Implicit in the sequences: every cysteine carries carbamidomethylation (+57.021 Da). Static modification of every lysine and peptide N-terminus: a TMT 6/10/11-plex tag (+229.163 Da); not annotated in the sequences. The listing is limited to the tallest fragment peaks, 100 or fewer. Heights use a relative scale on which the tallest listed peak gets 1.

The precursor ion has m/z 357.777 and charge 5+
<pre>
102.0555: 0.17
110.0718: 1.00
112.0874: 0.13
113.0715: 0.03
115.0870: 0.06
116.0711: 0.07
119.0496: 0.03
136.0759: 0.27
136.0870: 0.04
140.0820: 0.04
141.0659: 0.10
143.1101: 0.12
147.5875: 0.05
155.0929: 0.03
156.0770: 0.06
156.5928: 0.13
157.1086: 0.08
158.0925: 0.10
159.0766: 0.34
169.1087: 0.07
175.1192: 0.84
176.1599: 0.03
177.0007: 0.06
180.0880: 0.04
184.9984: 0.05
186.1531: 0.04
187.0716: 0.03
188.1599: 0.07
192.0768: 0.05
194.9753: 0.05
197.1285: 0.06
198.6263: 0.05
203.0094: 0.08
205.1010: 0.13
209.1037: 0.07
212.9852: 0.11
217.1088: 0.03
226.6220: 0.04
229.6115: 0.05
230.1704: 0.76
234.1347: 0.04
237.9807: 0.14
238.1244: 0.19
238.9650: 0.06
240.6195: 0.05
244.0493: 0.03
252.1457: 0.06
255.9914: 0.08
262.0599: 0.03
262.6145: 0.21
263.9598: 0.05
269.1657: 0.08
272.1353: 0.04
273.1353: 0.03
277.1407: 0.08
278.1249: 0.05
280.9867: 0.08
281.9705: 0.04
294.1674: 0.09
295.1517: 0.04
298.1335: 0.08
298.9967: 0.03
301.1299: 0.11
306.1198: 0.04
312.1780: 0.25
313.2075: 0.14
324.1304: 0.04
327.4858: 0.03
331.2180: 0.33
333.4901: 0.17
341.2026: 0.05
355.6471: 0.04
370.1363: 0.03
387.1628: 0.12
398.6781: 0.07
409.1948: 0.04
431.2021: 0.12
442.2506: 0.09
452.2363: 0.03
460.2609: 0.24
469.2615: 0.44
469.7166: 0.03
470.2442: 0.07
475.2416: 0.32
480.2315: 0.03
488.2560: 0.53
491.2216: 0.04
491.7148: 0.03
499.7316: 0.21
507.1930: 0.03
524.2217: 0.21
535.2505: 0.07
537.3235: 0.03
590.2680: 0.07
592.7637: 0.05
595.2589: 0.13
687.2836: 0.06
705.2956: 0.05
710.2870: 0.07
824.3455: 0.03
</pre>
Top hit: EEIDAHRDDYHR
Confidence: confident
Modified residues: only the fixed ones
Monoisotopic mass: 1783.8441 Da
Backbone bonds with an ion: 10 of 11
Source protein: Spectrin beta chain, erythrocytic (Sptb, P15508)
Species: Mus musculus
Precursor neutral mass: 1783.849 Da
Order not shown by the fragments: E1-E2
Fragment ions: imm(E) 102.0555, imm(H) 110.0718, imm(R-NH3) 112.0874, imm(Y) 136.0759, y2++ 156.5928, y1-H2O+ 157.1086, y1-NH3+ 158.0925, internal DA-CO 159.0766, y1+ 175.1192, internal DA 187.0716, internal AH 209.1037, y3-NH3++ 229.6115, tag ion 230.1704, y3++ 238.1244, internal RD 272.1353, internal YH-CO 273.1353, y2-H2O+ 294.1674, y2-NH3+ 295.1517, internal YH 301.1299, y2+ 312.1780, internal DAH 324.1304, a1+ 331.2180, y7+++ 333.4901, internal RDD 387.1628, internal HRD 409.1948, y6++ 431.2021, a2+ 460.2609, b2-H2O+ 470.2442, y3+ 475.2416, internal DAHR 480.2315, b2+ 488.2560, y7-NH3++ 491.2216, y7++ 499.7316, internal HRDD 524.2217, y8++ 535.2505, y4+ 590.2680, y9++ 592.7637, y5-H2O+ 687.2836, y5+ 705.2956

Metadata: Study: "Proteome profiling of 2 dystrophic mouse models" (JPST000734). Organism: Mus musculus. Proteolytic enzyme: trypsin. The peptide ions were fragmented by HCD; the mass spectrometer was Q Exactive.